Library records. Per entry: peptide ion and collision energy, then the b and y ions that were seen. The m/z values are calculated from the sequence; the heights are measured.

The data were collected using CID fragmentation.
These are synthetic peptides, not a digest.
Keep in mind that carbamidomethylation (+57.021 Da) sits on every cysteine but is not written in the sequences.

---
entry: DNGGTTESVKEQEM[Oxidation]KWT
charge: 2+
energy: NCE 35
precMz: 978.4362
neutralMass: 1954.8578
peakList:
  - [306.145, 22, "y2"]
  - [434.240, 43, "y3"]
  - [445.168, 11, "b5"]
  - [581.275, 65, "y4"]
  - [597.795, 22, "y9++"]
  - [641.311, 11, "y10++"]
  - [675.258, 43, "b7"]
  - [710.318, 33, "y5"]
  - [756.356, 43, "y12++"]
  - [761.820, 33, "b14++"]
  - [762.290, 33, "b8"]
  - [806.880, 33, "y13++"]
  - [825.867, 141, "b15++"]
  - [835.391, 43, "y14++"]
  - [838.376, 54, "y6"]
  - [861.358, 174, "b9"]
  - [863.901, 576, "y15++"]
  - [918.907, 1000, "b16++"]
  - [920.923, 696, "y16++"]
  - [967.419, 33, "y7"]
  - [989.453, 11, "b10"]
  - [1095.514, 174, "y8"]
  - [1118.496, 98, "b11"]
  - [1194.582, 43, "y9"]
  - [1246.555, 98, "b12"]
  - [1281.614, 120, "y10"]
  - [1375.597, 130, "b13"]
  - [1410.657, 43, "y11"]
  - [1511.705, 33, "y12"]
  - [1522.633, 54, "b14"]
  - [1650.728, 43, "b15"]

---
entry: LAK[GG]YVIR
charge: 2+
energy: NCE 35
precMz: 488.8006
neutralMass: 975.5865
peakList:
  - [175.119, 150, "y1"]
  - [185.128, 80, "b2"]
  - [275.671, 30, "y4++"]
  - [288.203, 200, "y2"]
  - [387.271, 230, "y3"]
  - [396.740, 1000, "y5++"]
  - [401.745, 10, "b6++"]
  - [427.266, 480, "b3"]
  - [432.259, 990, "y6++"]
  - [550.335, 630, "y4"]
  - [590.330, 80, "b4"]
  - [689.398, 140, "b5"]
  - [792.473, 310, "y5"]
  - [802.482, 190, "b6"]
  - [863.510, 70, "y6"]

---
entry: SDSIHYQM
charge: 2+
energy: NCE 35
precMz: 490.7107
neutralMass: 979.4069
peakList:
  - [150.058, 200, "y1"]
  - [203.066, 320, "b2"]
  - [278.117, 40, "y2"]
  - [290.098, 60, "b3"]
  - [352.156, 30, "b6++"]
  - [389.681, 60, "y6++"]
  - [403.182, 20, "b4"]
  - [416.185, 340, "b7++"]
  - [441.180, 110, "y3"]
  - [447.195, 20, "y7++"]
  - [540.241, 140, "b5"]
  - [578.239, 140, "y4"]
  - [691.323, 80, "y5"]
  - [703.305, 100, "b6"]
  - [778.355, 540, "y6"]
  - [831.363, 1000, "b7"]
  - [893.382, 10, "y7"]

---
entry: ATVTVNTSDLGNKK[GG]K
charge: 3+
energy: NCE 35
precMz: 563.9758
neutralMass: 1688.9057
peakList:
  - [173.092, 30, "b2"]
  - [373.208, 30, "b4"]
  - [401.251, 40, "y6++"]
  - [472.277, 20, "b5"]
  - [502.280, 20, "y8++"]
  - [552.804, 200, "y9++"]
  - [609.826, 200, "y10++"]
  - [651.338, 10, "b13++"]
  - [659.360, 310, "y11++"]
  - [709.884, 910, "y12++"]
  - [759.418, 1000, "y13++"]
  - [772.407, 20, "b14++"]
  - [801.494, 20, "y6"]
  - [809.942, 10, "y14++"]

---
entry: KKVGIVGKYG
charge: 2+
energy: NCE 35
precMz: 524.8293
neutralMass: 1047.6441
peakList:
  - [239.103, 230, "y2"]
  - [257.197, 110, "b2"]
  - [313.223, 30, "b6++"]
  - [356.266, 100, "b3"]
  - [367.198, 80, "y3"]
  - [396.734, 50, "y8++"]
  - [405.782, 360, "b8++"]
  - [413.287, 40, "b4"]
  - [424.219, 290, "y4"]
  - [460.782, 410, "y9++"]
  - [487.313, 1000, "b9++"]
  - [625.440, 230, "b6"]
  - [636.372, 50, "y6"]
  - [682.461, 130, "b7"]
  - [693.393, 250, "y7"]
  - [792.461, 500, "y8"]
  - [810.556, 500, "b8"]
  - [920.556, 300, "y9"]

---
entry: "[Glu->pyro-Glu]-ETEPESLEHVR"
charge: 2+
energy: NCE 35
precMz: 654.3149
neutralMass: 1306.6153
peakList:
  - [274.187, 50, "y2"]
  - [411.246, 240, "y3"]
  - [439.182, 20, "b4"]
  - [483.754, 1000, "y8++"]
  - [540.289, 310, "y4"]
  - [548.275, 10, "y9++"]
  - [568.225, 60, "b5"]
  - [740.405, 420, "y6"]
  - [869.448, 80, "y7"]
  - [897.384, 10, "b8"]
  - [966.500, 140, "y8"]
  - [1034.443, 90, "b9"]
  - [1133.511, 80, "b10"]

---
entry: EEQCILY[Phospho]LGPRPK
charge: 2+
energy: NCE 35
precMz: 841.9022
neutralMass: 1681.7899
peakList:
  - [244.166, 30, "y2"]
  - [334.216, 20, "y6++"]
  - [387.151, 60, "b3"]
  - [400.267, 50, "y3"]
  - [455.731, 80, "y7++"]
  - [497.319, 290, "y4"]
  - [512.273, 20, "y8++"]
  - [547.182, 70, "b4"]
  - [554.341, 1000, "y5"]
  - [568.815, 150, "y9++"]
  - [648.830, 210, "y10++"]
  - [660.266, 110, "b5"]
  - [667.425, 530, "y6"]
  - [712.860, 140, "y11++"]
  - [720.323, 60, "b11++"]
  - [768.849, 230, "b12++"]
  - [773.350, 170, "b6"]
  - [777.381, 150, "y12++"]
  - [910.455, 670, "y7"]
  - [1016.379, 120, "b7"]
  - [1023.539, 580, "y8"]
  - [1129.464, 220, "b8"]
  - [1136.623, 220, "y9"]
  - [1186.485, 80, "b9"]
  - [1296.653, 70, "y10"]
  - [1424.712, 30, "y11"]
  - [1439.639, 80, "b11"]
  - [1536.692, 60, "b12"]